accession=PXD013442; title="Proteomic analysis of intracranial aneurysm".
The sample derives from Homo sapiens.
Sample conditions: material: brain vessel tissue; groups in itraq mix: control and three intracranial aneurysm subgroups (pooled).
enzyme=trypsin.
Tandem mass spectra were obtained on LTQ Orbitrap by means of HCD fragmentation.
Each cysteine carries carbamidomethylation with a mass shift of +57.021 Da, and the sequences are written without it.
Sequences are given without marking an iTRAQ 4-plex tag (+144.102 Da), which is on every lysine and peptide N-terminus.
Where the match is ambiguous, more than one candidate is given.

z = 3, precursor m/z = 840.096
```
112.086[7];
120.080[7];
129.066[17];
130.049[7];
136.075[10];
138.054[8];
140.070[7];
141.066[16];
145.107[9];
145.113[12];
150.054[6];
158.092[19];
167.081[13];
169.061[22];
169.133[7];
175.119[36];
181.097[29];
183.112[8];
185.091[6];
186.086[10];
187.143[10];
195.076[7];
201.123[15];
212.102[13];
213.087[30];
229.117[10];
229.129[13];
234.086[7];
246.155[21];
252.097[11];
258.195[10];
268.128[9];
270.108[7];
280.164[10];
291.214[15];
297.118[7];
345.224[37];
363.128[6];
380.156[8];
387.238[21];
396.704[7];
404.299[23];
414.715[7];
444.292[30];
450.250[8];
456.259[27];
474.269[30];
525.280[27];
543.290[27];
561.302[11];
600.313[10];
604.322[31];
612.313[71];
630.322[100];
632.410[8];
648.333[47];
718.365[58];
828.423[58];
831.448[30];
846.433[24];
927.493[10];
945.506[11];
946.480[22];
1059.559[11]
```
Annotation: {"175.119": "y1 +R", "246.155": "y2 +A", "345.224": "y3 +V", "444.292": "y4 +V", "604.322": "y5 +C", "718.365": "y6 +N", "831.448": "y7 +L", "946.480": "y8 +D", "1059.559": "y9 +L", "258.195": "b1 +I", "387.238": "b2 +E", "474.269": "b3 +S", "561.302": "b4 +S", "648.333": "b5 +S", "846.433": "b7 +PT", "945.506": "b8 +V", "158.092": "y1-NH3", "229.129": "y2-NH3", "456.259": "b3-H2O", "543.290": "b4-H2O", "630.322": "b5-H2O", "828.423": "b7-H2O", "927.493": "b8-H2O", "167.081": "int SP-H2O", "183.112": "int TV-H2O", "185.091": "int SP", "186.086": "int GQ", "201.123": "int TV", "229.117": "int VE", "112.086": "imm. R-NH3", "145.107": "intact tag"}
Ranking:
- IESSSPTVVEGQTLDLNCVVAR (0.90)
PTMs: only the fixed ones | Molecular formula: C103[13C]3H180N29[15N]O38S | Calculated monoisotopic mass: 2517.2867 Da | Intensity explained: 63% | Bond coverage: 16 of 21 | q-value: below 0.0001 | Protein: Basement membrane-specific heparan sulfate proteoglycan core protein (HSPG2, P98160) | Residues: 2634-2655 | Residues whose order the peaks leave open: P6-T7, V9-T13